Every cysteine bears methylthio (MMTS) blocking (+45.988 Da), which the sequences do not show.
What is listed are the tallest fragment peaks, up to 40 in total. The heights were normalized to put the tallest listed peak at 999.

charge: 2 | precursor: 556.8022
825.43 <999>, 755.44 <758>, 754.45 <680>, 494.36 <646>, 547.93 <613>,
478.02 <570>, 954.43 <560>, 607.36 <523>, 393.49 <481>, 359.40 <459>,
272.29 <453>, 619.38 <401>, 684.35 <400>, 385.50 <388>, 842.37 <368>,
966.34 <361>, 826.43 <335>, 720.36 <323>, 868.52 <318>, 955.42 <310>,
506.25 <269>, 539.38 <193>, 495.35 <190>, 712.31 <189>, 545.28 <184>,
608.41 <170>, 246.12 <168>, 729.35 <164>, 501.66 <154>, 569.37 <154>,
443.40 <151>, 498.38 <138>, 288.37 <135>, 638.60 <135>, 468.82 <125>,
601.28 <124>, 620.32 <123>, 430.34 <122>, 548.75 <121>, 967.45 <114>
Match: SAEAFLTFVK (very strong, 99%)
PTMs: none
Formula: C53H81N11O15
Calculated monoisotopic mass: 1111.5914 Da
Share of listed intensity explained: 66%
Bond coverage: 8 of 9
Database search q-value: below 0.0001
Observed mass: 1111.590 Da
Residues the ladder does not order: S1-A2
Matched peaks:
mz,ion
246.12,y2
393.49,y3
494.36,y4
607.36,y5
754.45,y6
825.43,y7
954.43,y8
478.02,y8 2+
288.37,b3
359.40,b4
506.25,b5
619.38,b6
720.36,b7
966.34,b9
468.82,y8-H2O 2+
601.28,b6-H2O
547.93,precursor-H2O 2+
495.35,y4 13C
608.41,y5 13C
620.32,b6 13C
826.43,y7 13C
955.42,y8 13C
967.45,b9 13C

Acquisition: Biological source: Bemisia tabaci. Sample conditions: material: whole adult insects; medium: cotton seedlings. Digestion protease: trypsin. Source instrument: LTQ Orbitrap Velos. Expect fragment mass errors of up to 0.5 m/z.